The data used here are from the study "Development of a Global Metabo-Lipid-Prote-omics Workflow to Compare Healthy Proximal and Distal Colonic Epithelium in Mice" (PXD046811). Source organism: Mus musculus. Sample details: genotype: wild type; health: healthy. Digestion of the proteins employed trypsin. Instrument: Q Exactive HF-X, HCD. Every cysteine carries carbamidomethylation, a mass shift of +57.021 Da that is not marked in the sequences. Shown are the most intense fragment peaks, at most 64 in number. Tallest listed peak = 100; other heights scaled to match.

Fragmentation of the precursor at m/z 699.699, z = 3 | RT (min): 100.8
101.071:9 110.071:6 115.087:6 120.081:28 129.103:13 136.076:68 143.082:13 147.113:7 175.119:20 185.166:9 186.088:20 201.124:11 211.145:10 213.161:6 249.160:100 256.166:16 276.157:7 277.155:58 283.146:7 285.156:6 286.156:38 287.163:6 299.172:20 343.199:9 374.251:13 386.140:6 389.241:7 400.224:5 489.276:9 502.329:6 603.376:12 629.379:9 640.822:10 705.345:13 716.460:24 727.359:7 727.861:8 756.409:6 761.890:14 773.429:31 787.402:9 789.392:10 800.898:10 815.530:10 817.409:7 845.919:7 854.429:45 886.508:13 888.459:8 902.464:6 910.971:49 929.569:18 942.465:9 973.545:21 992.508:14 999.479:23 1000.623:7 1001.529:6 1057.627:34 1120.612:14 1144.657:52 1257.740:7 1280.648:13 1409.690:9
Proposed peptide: IYLGQLECFSLGNLDAKR [99%]
Modifications: only the fixed ones
Formula: C93H149N25O28S
Monoisotopic mass: 2096.0725 Da
Matched intensity: 59%
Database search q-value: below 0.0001
Protein: GDP-mannose 4,6 dehydratase (Gmds, Q8K0C9)
Location: 230-247
Protein's organism: Mus musculus
Measured neutral mass: 2096.075 Da
Peak annotations: y1 +R (175.119), y3 +AK (374.251), y4 +D (489.276), y7 +GNL (773.429), y8 +L (886.508), y9 +S (973.545), y10 +F (1120.612), y11 +C (1280.648), y11 2+ (640.822), y12 +E (1409.690), y12 2+ (705.345), y13 2+ +L (761.890), y15 2+ +GQ (854.429), y16 2+ +L (910.971), y17 2+ +Y (992.508), b2 +IY (277.155), y7-NH3 (756.409), y14-NH3 2+ (817.409), y15-NH3 2+ (845.919), y16-NH3 2+ (902.464), a2 (249.160), int. GQ (186.088), int. SL (201.124), int. LGN (285.156), int. LGQ (299.172), imm. Q (101.071), imm. F (120.081), imm. Y (136.076)